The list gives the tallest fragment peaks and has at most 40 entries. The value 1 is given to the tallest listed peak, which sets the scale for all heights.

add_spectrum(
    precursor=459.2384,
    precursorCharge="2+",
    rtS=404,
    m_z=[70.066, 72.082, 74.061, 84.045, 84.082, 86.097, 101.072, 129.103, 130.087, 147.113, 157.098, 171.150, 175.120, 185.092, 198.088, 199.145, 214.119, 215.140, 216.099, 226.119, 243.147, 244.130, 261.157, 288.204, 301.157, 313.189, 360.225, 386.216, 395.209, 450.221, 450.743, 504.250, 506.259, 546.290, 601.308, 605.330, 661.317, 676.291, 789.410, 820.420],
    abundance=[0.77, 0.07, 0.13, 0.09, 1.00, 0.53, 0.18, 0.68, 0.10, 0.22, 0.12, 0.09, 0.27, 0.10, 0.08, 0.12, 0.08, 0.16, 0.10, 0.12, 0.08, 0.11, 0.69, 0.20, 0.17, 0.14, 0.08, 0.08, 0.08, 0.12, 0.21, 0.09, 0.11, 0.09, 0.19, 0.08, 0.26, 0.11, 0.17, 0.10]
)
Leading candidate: PSQVSSGQK 90%
Mods: none
Chemical formula: C37H64N12O15
Monoisotopic mass: 916.4614 Da
Explained intensity: 44%
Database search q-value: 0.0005
Organism: Homo sapiens
Observed mass: 916.462 Da
Order not fixed by the main ion series: S5-Q8
Annotated peaks:
  70.066 immonium P
  72.082 immonium V
  84.045 immonium Q-NH3
  84.082 immonium K-NH3
  101.072 immonium Q
  129.103 y1-H2O
  130.087 y1-NH3
  147.113 y1
  157.098 a2
  185.092 b2
  506.259 y5
  605.330 y6
  820.420 y8

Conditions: The analysed material came from Homo sapiens. The sample: time: 1 h; method: label-free. The proteins had been digested by trypsin. The method of fragmentation was HCD.